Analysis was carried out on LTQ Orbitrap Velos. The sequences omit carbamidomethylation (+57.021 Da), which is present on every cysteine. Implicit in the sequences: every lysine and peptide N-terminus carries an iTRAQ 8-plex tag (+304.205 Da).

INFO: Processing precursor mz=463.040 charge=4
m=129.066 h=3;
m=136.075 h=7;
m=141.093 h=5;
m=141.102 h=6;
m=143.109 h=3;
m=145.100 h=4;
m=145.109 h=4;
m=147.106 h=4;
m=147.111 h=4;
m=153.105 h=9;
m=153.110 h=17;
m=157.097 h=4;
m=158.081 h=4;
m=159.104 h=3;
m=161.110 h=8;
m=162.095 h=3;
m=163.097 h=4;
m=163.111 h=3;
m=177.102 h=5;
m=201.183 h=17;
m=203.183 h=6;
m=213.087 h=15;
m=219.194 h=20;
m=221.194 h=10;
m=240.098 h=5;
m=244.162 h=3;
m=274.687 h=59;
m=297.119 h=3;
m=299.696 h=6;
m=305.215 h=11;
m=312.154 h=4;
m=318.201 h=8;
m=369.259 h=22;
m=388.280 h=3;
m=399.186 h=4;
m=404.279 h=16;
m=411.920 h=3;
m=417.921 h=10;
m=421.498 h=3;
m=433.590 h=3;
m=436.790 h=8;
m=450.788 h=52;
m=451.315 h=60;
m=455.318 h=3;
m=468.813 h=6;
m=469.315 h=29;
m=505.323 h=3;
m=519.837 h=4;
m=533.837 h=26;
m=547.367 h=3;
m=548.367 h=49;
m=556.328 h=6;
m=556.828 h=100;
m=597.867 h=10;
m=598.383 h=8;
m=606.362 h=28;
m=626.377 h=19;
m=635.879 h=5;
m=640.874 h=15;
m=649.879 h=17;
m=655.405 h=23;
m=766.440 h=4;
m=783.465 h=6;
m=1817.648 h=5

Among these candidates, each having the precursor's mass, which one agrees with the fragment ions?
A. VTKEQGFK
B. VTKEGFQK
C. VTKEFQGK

Option A. Series b and y, matched ions: 11 for A, 7 for B and 6 for C.

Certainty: 99%
Annotation:
- 451.315: y1
- 469.315: b3 2+
- 533.837: b4 2+
- 655.405: y3
- 626.377: b6 2+
- 404.279: b1
- 305.215: whole tag
- 597.867: b5 2+
- 598.383: y2
- 783.465: y4
- 299.696: y2 2+
- 766.440: y4-NH3
- 505.323: b2